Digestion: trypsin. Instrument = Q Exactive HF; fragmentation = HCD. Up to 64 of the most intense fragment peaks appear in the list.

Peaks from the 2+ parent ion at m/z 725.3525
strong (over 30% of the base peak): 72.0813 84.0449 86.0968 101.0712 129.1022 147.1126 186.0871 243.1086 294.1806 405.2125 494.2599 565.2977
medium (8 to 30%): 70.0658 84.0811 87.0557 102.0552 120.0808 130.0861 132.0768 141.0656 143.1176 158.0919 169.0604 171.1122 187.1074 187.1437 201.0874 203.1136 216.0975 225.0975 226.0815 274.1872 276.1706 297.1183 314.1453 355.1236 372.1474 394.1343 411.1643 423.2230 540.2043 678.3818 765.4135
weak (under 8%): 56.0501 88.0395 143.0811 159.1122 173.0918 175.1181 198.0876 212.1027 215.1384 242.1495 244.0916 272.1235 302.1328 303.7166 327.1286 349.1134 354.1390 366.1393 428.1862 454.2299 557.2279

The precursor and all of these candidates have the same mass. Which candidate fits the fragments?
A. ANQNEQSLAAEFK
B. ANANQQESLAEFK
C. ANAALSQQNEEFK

It is A, ANQNEQSLAAEFK. For the b and y ions, the match counts are 11 for A, 5 for B and 4 for C.

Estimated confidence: 99%
Explained peaks: 84.0449 imm E-H2O, 84.0811 imm K-NH3, 86.0968 imm L/I, 87.0557 imm N, 101.0712 imm Q, 102.0552 imm E, 120.0808 imm F, 129.1022 y1-H2O, 130.0861 y1-NH3, 143.0811 internal AA, 147.1126 y1, 158.0919 a2, 169.0604 b2-NH3, 173.0918 internal AE-CO, 186.0871 b2, 198.0876 internal QS-H2O, 201.0874 internal AE, 216.0975 internal QS, 226.0815 internal NE-H2O, 243.1086 internal NQ, 244.0916 internal NE, 272.1235 internal AAE, 276.1706 y2-H2O, 294.1806 y2, 297.1183 b3-NH3, 314.1453 b3, 405.2125 y3-H2O, 411.1643 b4-NH3, 423.2230 y3, 428.1862 b4, 494.2599 y4, 540.2043 b5-NH3, 557.2279 b5, 565.2977 y5, 678.3818 y6, 765.4135 y7